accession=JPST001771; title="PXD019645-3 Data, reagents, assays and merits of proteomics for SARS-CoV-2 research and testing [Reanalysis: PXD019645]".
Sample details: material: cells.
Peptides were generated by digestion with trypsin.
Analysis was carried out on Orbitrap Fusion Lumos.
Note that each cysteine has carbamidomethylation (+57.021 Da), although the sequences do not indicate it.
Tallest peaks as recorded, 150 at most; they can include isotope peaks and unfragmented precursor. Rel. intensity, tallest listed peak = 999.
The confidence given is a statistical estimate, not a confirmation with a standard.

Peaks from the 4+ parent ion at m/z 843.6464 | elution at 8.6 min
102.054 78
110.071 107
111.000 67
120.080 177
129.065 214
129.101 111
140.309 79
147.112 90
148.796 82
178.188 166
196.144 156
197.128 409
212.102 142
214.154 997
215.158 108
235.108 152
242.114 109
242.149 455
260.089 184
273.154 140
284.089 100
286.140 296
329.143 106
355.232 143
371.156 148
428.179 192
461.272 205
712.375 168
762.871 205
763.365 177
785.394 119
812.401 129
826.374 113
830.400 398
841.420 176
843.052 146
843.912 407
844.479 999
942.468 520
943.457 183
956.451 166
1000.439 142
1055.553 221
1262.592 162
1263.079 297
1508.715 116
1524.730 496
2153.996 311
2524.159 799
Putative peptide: QILGDSFSPGSEGNASGKDPNEEITENHNSLK, probability 90%
PTMs: none
Formula: C140H219N41O56
Error: +0.5 ppm
Backbone bonds with an ion: 12 of 31
Neutral mass: 3370.556 Da
Order not fixed by the main ion series: Q1-I2, G4-S8, P9-E12, G13-A15, S16-D19, P20-E23, N27-H28, N29-L31
Ion assignments: 102.054: Imm-E | 110.071: Imm-H | 120.080: Imm-F | 129.101: y1-18 | 147.112: y1 | 212.102: int. PN | 214.154: a2 | 215.158: a2 M+1 | 235.108: int. SF | 242.114: int. SPG | 242.149: b2 | 260.089: int. GDS | 273.154: int. SGK | 286.140: int. LGD | 355.232: b3 | 371.156: int. PGSE | 428.179: int. PGSEG | 461.272: y4 | 712.375: y6 | 762.871: y13^2+ | 830.400: b8-18 | 841.420: y7 | 942.468: y8 | 956.451: y17^2+ | 1055.553: y9 | 1262.592: y24^2+ | 1524.730: y13 | 2153.996: y20 | 2524.159: y24